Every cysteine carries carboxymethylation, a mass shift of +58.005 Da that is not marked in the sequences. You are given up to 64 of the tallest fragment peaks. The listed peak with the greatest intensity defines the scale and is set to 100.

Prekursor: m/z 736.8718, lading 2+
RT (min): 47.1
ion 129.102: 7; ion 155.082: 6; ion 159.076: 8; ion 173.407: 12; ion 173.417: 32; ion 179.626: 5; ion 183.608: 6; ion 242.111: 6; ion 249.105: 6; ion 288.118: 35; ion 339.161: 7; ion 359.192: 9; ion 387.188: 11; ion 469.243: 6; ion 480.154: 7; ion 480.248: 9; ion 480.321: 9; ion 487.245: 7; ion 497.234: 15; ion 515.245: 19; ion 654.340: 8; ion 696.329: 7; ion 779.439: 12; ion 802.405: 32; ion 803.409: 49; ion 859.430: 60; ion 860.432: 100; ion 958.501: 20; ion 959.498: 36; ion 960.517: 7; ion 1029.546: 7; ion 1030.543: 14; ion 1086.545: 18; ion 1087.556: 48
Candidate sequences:
  TGEVGAVGPPGFAGEK (probable)
Modified residues: none | Chemical formula: C65H101N17O22 | Matched intensity: 38% | Species: Homo sapiens | Neutral mass: 1471.729 Da | Order not fixed by the main ion series: T1-G2, P9-K16
Fragment annotation:
m/z 129.10: y1-H2O
m/z 159.08: b2
m/z 288.12: b3
m/z 359.19: a4
m/z 387.19: b4
m/z 497.23: b6-H2O
m/z 515.25: b6
m/z 802.41: y8
m/z 859.43: y9
m/z 958.50: y10
m/z 1029.55: y11
m/z 1086.55: y12

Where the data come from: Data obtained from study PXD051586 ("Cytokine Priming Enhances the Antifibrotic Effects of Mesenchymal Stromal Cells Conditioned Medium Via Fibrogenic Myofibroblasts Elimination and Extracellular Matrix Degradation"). The sample was prepared from Homo sapiens. Conditions of this sample: strain: adipose-derived mesenchymal stromal cells; material: conditioned medium; treatment: none (resting); extract: proteins retained on 3 kDa filter. The digestion used trypsin. These spectra were measured on Orbitrap Fusion.